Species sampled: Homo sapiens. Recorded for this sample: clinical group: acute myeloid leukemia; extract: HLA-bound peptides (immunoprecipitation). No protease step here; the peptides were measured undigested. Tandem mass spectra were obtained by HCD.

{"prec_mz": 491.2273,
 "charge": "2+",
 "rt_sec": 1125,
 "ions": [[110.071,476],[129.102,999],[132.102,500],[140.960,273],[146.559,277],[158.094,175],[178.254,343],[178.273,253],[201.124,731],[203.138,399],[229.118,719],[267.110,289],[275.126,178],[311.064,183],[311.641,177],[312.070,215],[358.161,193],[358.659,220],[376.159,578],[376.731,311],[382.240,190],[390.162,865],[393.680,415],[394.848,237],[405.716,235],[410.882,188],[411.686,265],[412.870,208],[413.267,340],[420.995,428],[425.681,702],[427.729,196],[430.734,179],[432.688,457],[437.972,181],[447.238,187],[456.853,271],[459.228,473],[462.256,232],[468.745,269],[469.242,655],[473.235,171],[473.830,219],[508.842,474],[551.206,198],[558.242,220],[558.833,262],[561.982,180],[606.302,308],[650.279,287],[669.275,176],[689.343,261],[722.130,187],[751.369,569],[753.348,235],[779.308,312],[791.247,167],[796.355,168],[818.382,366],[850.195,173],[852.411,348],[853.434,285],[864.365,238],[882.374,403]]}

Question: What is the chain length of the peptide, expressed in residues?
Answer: Residue count: 8.

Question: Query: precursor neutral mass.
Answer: Mass (neutral) 980.440 Da, computed as (m/z − 1.00728) × 2.

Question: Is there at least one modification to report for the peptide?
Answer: Yes, the peptide is modified: oxidation on M3.

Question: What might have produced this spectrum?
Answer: VEM(ox)HHEAL, 0.99

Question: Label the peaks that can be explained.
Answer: {"132.102": "y(1)", "203.138": "y(2)", "469.242": "y(4)", "606.302": "y(5)", "753.348": "y(6)", "882.374": "y(7)", "229.118": "b(2)", "376.159": "b(3)", "650.279": "b(5)", "779.308": "b(6)", "390.162": "b(6)^2+", "425.681": "b(7)^2+", "689.343": "y(6)-CH4SO", "818.382": "y(7)-CH4SO", "864.365": "y(7)-H2O", "432.688": "y(7)-H2O^2+", "201.124": "a(2)", "459.228": "precursor-CH4SO^2+", "551.206": "internal EM(ox)HH", "110.071": "immonium H"}

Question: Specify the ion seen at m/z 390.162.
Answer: Ion: b(6)^2+. m/z: 390.162. Corresponds to the first 6 residues (VEMHHE), charge 2+.